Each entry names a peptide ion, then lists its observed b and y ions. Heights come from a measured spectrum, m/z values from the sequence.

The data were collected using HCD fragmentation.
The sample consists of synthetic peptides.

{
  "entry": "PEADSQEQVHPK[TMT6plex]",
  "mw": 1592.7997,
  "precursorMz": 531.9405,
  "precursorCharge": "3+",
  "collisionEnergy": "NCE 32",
  "data": [[227.103,31.0,"b2"],[298.140,5.0,"b3"],[305.697,8.0,"y3++"],[376.276,15.0,"y1"],[413.167,5.0,"b4"],[419.261,5.0,"y5++"],[473.328,100.0,"y2"],[561.247,5.0,"b10++"],[591.327,30.0,"y8++"],[610.387,33.0,"y3"],[648.841,21.0,"y9++"],[684.359,83.0,"y10++"],[709.456,9.0,"y4"],[748.881,57.0,"y11++"],[757.300,4.0,"b7"],[837.514,5.0,"y5"],[885.358,6.0,"b8"],[984.427,11.0,"b9"]]
}

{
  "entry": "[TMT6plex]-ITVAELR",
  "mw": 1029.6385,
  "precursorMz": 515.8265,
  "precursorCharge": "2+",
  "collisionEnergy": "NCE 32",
  "data": [[175.119,30.0,"y1"],[288.203,100.0,"y2"],[343.254,16.0,"b1"],[417.246,2.0,"y3"],[444.302,10.0,"b2"],[488.283,2.0,"y4"],[543.370,14.0,"b3"],[587.351,3.0,"y5"],[614.407,27.0,"b4"],[688.399,21.0,"y6"],[743.450,99.0,"b5"],[856.534,12.0,"b6"]]
}

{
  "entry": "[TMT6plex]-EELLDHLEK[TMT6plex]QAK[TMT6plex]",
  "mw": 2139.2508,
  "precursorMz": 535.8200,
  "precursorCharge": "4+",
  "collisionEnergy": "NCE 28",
  "data": [[376.276,5.0,"y1"],[392.257,2.0,"y6+++"],[437.943,28.0,"y7+++"],[447.313,4.0,"y2"],[466.818,15.0,"y4++"],[476.285,7.0,"y8+++"],[483.758,36.0,"b6++"],[488.255,5.0,"b2"],[513.980,2.0,"y9+++"],[522.636,16.0,"b9+++"],[531.340,100.0,"y5++"],[540.300,14.0,"b7++"],[551.675,7.0,"y10+++"],[565.322,8.0,"b10+++"],[575.371,5.0,"y3"],[587.882,47.0,"y6++"],[589.001,5.0,"b11+++"],[601.339,7.0,"b3"],[604.822,8.0,"b8++"],[656.411,6.0,"y7++"],[713.925,5.0,"y8++"],[714.424,6.0,"b4"],[829.450,18.0,"b5"],[966.509,1.0,"b6"]]
}

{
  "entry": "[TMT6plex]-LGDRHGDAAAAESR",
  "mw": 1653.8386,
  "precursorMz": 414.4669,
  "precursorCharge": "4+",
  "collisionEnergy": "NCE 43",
  "data": [[175.119,16.0,"y1"],[262.151,41.0,"y2"],[270.159,7.0,"b5+++"],[289.166,1.0,"b6+++"],[327.509,19.0,"b7+++"],[336.206,9.0,"b4++"],[343.254,3.0,"b1"],[351.188,1.0,"b8+++"],[391.194,17.0,"y3"],[400.276,1.0,"b2"],[404.735,3.0,"b5++"],[433.246,5.0,"b6++"],[462.231,22.0,"y4"],[490.759,100.0,"b7++"],[515.303,9.0,"b3"],[526.278,15.0,"b8++"],[533.268,12.0,"y5"],[561.796,6.0,"b9++"],[604.305,1.0,"y6"],[671.404,1.0,"b4"]]
}

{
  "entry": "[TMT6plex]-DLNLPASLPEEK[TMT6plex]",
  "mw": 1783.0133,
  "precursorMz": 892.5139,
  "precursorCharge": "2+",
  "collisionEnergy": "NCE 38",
  "data": [[345.197,48.0,"b1"],[376.276,27.0,"y1"],[458.281,24.0,"b2"],[505.318,18.0,"y2"],[572.324,100.0,"b3"],[634.361,3.0,"y3"],[685.408,45.0,"b4"],[731.414,73.0,"y4"],[782.461,4.0,"b5"],[844.498,9.0,"y5"],[853.498,7.0,"b6"],[931.530,8.0,"y6"],[940.530,10.0,"b7"],[1002.567,3.0,"y7"],[1053.614,5.0,"b8"],[1099.620,27.0,"y8"],[1212.704,2.0,"y9"]]
}

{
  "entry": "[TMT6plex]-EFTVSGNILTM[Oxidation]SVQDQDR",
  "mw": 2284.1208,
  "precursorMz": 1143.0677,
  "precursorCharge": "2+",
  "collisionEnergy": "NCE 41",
  "data": [[175.119,82.0,"y1"],[290.146,6.0,"y2"],[359.213,100.0,"b1"],[418.204,79.0,"y3"],[506.281,64.0,"b2"],[533.231,9.0,"y4"],[607.329,70.0,"b3"],[661.290,7.0,"y5"],[706.397,36.0,"b4"],[760.358,16.0,"y6"],[793.429,15.0,"b5"],[847.390,19.0,"y7"],[850.451,16.0,"b6"],[964.494,58.0,"b7"],[1077.578,15.0,"b8"],[1190.662,6.0,"b9"]]
}

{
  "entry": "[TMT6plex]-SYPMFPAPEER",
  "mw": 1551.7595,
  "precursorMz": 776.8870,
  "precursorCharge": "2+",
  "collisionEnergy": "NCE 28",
  "data": [[175.119,38.0,"y1"],[304.162,79.0,"y2"],[317.202,46.0,"b1"],[480.266,100.0,"b2"],[530.257,12.0,"y4"],[577.318,2.0,"b3"],[618.790,4.0,"y10++"],[698.347,38.0,"y6"],[708.359,24.0,"b4"],[845.415,14.0,"y7"],[855.427,58.0,"b5"],[952.480,2.0,"b6"],[976.456,5.0,"y8"],[1023.517,32.0,"b7"],[1073.508,90.0,"y9"],[1236.572,23.0,"y10"],[1249.612,29.0,"b9"],[1378.655,14.0,"b10"]]
}

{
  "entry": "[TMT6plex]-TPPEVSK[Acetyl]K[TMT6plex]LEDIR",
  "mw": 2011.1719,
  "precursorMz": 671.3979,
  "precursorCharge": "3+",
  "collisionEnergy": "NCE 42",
  "data": [[175.119,22.0,"y1"],[288.203,100.0,"y2"],[331.218,26.0,"b1"],[403.230,3.0,"y3"],[630.380,1.0,"y8++"],[645.357,2.0,"y5"],[654.366,4.0,"b4"],[679.914,2.0,"y9++"],[684.419,1.0,"b8++"],[753.434,1.0,"b5"],[792.962,4.0,"y11++"],[841.488,7.0,"y12++"],[862.995,3.0,"b11++"],[1259.752,1.0,"y8"]]
}

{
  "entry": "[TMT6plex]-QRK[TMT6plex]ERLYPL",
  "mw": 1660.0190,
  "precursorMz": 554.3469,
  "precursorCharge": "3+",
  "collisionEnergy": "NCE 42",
  "data": [[132.102,3.0,"y1"],[229.155,100.0,"y2"],[358.229,6.0,"b1"],[392.218,4.0,"y3"],[500.819,12.0,"b4++"],[505.302,7.0,"y4"],[514.330,4.0,"b2"],[574.355,6.0,"y7++"],[578.869,11.0,"b5++"],[635.411,4.0,"b6++"],[661.403,9.0,"y5"],[716.943,5.0,"b7++"],[790.446,3.0,"y6"]]
}

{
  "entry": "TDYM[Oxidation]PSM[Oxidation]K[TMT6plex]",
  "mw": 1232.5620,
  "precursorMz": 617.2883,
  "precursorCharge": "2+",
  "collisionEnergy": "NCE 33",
  "data": [[217.082,9.0,"b2"],[354.202,26.0,"y4++"],[376.276,9.0,"y1"],[380.145,45.0,"b3"],[427.719,10.0,"y5++"],[509.251,4.0,"y6++"],[523.311,5.0,"y2"],[527.181,20.0,"b4"],[610.343,8.0,"y3"],[707.396,100.0,"y4"],[854.431,3.0,"y5"]]
}